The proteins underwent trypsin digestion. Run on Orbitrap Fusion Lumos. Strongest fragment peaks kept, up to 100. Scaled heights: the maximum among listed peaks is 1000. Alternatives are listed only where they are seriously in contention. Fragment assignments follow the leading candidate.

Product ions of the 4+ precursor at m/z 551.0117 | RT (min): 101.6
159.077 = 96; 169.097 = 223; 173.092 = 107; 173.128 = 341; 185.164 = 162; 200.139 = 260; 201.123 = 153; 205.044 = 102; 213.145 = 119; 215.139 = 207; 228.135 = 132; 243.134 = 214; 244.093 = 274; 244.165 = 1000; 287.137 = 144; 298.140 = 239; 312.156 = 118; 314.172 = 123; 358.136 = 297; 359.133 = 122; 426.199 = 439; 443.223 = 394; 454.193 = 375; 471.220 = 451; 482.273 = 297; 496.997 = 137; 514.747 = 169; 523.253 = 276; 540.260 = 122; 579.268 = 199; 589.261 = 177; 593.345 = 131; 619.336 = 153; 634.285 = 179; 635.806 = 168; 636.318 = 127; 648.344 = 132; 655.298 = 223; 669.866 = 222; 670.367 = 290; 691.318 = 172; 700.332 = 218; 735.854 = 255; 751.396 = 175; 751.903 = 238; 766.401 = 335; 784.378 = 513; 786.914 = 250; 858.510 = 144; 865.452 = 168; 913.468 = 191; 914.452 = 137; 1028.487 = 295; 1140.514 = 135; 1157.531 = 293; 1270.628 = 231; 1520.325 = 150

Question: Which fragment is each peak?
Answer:
244.165 y2
482.273 y4
619.336 y5
766.401 y6
913.468 y7
1028.487 y8
514.747 y8++
1157.531 y9
579.268 y9++
1270.628 y10
635.806 y10++
700.332 y11++
735.854 y12++
784.378 y13++
523.253 y13+++
244.093 b3
358.136 b4
471.220 b5
634.285 b6
1140.514 y9-NH3
691.318 y11-H2O++
454.193 b5-NH3
443.223 a5
169.097 internal PA
200.139 internal NI-CO
215.139 internal EL-CO
228.135 internal NI
243.134 internal EL
298.140 internal PAE
314.172 internal AEL
655.298 internal PAELED

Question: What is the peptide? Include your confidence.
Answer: GGENIYPAELEDFFHTHPK
Probability correct: 99%

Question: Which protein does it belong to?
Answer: Medium-chain acyl-CoA ligase ACSF2, mitochondrial (ACSF2, Q96CM8), residues 516 to 534.

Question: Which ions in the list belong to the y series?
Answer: y2, y4, y5, y6, y7, y8, y9, y10, y11, y12 and y13.